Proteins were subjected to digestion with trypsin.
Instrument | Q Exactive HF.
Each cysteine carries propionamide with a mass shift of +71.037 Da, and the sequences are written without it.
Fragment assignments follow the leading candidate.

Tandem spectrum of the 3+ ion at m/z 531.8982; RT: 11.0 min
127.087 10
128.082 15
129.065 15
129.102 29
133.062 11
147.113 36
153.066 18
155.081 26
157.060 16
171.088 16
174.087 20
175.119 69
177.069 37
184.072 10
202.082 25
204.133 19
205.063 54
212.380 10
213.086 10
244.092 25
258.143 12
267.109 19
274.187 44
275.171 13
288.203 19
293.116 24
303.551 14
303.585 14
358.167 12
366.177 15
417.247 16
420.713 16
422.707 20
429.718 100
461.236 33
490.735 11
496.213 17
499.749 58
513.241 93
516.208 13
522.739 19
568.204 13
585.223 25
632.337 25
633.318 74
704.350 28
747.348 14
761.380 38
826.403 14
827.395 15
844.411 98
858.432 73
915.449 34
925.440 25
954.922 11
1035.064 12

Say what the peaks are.
129.102	y1-H2O
147.113	y1
174.087	a2
184.072	b2-H2O
202.082	b2
258.143	y2-NH3
275.171	y2
417.247	y4
422.707	y8 2+
516.208	b5
585.223	b6-H2O
632.337	y6
826.403	y8-H2O
827.395	y8-NH3
844.411	y8

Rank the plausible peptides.
NSDQASM(+15.99)PDNTAAQK
Certainty: 99%
Likely also present: M(+15.99)GPGATAGGAEK (2+, m/z 531.75): b2 205.063, y5 461.236, y7 633.318, y9 761.380, y10 858.432, y11 915.449